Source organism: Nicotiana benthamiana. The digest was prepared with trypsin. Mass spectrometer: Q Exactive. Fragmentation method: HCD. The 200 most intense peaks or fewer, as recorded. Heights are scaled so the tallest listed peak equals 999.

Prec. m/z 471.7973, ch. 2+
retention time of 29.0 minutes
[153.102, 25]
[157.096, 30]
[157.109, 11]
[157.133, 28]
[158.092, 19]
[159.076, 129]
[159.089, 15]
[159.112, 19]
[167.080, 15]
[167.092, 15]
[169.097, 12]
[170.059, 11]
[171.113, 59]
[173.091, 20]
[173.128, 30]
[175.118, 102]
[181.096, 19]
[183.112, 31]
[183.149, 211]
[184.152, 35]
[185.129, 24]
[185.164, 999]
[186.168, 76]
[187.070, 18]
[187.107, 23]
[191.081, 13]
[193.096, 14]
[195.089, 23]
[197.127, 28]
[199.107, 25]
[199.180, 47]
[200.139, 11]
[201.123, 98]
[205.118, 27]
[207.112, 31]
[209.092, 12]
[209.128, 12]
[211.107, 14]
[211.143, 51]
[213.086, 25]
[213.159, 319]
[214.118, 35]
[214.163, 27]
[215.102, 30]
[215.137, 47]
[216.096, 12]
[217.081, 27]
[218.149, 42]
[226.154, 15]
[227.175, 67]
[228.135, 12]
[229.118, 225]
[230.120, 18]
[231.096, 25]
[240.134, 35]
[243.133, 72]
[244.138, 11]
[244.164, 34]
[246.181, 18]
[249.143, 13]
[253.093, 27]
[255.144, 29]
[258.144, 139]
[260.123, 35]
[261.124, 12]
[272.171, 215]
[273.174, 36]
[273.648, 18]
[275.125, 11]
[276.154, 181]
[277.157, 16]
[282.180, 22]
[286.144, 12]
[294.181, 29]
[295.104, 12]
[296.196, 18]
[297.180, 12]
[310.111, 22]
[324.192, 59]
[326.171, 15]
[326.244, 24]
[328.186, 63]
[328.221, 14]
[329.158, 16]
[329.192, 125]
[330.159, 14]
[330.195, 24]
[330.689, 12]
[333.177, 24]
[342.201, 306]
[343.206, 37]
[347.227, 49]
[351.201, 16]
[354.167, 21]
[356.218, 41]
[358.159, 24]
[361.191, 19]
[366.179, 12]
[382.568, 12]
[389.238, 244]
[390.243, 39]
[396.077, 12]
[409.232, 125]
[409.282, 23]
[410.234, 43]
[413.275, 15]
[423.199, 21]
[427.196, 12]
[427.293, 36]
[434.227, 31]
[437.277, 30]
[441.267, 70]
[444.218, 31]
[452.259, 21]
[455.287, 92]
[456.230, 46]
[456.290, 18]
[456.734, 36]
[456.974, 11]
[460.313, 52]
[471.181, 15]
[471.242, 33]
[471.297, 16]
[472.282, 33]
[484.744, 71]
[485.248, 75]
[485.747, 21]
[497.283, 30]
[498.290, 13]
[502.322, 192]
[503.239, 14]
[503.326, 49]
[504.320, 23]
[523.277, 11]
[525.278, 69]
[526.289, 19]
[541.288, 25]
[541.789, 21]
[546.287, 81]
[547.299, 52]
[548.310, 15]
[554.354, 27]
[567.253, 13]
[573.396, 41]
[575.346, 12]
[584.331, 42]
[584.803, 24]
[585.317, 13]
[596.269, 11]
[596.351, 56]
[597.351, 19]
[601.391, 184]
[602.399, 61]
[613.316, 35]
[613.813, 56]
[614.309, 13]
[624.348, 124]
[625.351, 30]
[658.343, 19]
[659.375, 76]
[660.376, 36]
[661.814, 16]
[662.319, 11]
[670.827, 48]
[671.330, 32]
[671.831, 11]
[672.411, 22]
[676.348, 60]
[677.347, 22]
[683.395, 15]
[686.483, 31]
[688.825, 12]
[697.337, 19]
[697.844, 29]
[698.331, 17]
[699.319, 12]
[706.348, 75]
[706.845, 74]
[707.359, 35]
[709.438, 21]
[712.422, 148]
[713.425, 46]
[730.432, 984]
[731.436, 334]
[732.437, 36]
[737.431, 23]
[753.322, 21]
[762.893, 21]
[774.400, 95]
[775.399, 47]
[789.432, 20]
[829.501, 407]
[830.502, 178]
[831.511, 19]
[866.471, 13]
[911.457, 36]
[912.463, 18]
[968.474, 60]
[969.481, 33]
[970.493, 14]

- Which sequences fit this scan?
  IVEVLLEK - 0.99

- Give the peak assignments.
  y2 276.154; y3 389.238; y4 502.322; y5 601.391; y6 730.432; y7 829.501; b2 213.159; b3 342.201; b4 441.267; b5 554.354; y2-18 258.144; y6-18 712.422; b3-18 324.192; a2 185.164; a4 413.275; internal LL-28 199.180; internal VE-28 201.123; internal VE-18 211.107; internal LE-28 215.137; internal LL 227.175; internal VE 229.118; internal LE 243.133; internal VLL 326.244; internal VEV 328.186; internal LLE 356.218; internal EVLL 455.287; a2+i 186.168; b2+i 214.163; internal VE+i 230.120; internal LE+i 244.138; y2+i 277.157; b3+i 343.206; y3+i 390.243; internal EVLL+i 456.290; y4+i 503.326; y5+i 602.399; y6-18+i 713.425; y6+i 731.436; y6+2i 732.437; y7+i 830.502; y7+2i 831.511

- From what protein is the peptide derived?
  ATP-dependent zinc metalloprotease FTSH, chloroplastic (LOC104219263, A0A1U7W0P9, Nicotiana sylvestris), residues 652 to 659 (shared; other genes: 2).

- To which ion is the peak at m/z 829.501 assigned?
  Assignment for m/z 829.501: y7, i.e. the last 7 residues (VEVLLEK), charge 1+.